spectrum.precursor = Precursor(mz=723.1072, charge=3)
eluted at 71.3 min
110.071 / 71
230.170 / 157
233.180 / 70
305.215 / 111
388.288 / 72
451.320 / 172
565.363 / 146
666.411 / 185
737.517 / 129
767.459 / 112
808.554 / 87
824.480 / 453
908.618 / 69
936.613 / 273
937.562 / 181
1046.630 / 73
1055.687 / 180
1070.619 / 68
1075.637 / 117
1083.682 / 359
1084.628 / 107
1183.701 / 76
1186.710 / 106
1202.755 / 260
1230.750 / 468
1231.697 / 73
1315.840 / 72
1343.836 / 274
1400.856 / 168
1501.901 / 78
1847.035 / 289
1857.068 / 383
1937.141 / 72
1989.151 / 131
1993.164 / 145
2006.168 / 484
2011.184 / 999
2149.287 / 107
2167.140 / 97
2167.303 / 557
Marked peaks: 451.320 -> y1 +K[+304.2071] | 565.363 -> y2 +N | 666.411 -> y3 +T | 767.459 -> y4 +T | 824.480 -> y5 +G | 937.562 -> y6 +L | 1084.628 -> y7 +F | 1231.697 -> y8 +F | 737.517 -> b1 +[+304.2071]-K[+304.2071] | 808.554 -> b2 +A | 936.613 -> b3 +Q | 1083.682 -> b4 +F | 1230.750 -> b5 +F | 1343.836 -> b6 +L | 1400.856 -> b7 +G | 1501.901 -> b8 +T | 908.618 -> a3 | 1055.687 -> a4 | 1202.755 -> a5 | 1315.840 -> a6 | 2167.303 -> precursor | 305.215 -> tag ion
Best candidate: [+304.2071]-K[+304.2071]AQFFLGTTNK[+304.2071]
Probability correct: 0.99
Modifications: a TMTpro tag on the N-terminus, a TMTpro tag on K1 and a TMTpro tag on K11 | Elemental formula: C82[13C]21H166N18[15N]6O25 | Mass error: +0.7 ppm | Intensity explained: 56% | Bond coverage: 10 of 10 | Protein: Armadillo repeat-containing protein 1 (Armc1, A0A9K3Y717) | Residues: 130-140 | Measured neutral mass: 2166.300 Da | Stretches of unproven order: none

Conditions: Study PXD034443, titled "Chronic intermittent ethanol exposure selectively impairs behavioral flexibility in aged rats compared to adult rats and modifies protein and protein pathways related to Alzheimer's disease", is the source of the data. organism=Rattus norvegicus. Recorded for this sample: material: hippocampus; time: young adult (8 weeks old at start); tmt mix: ethanol gavage and water gavage rats; fraction: 2. Digestion was done with trypsin. MS/MS acquired on Q Exactive HF.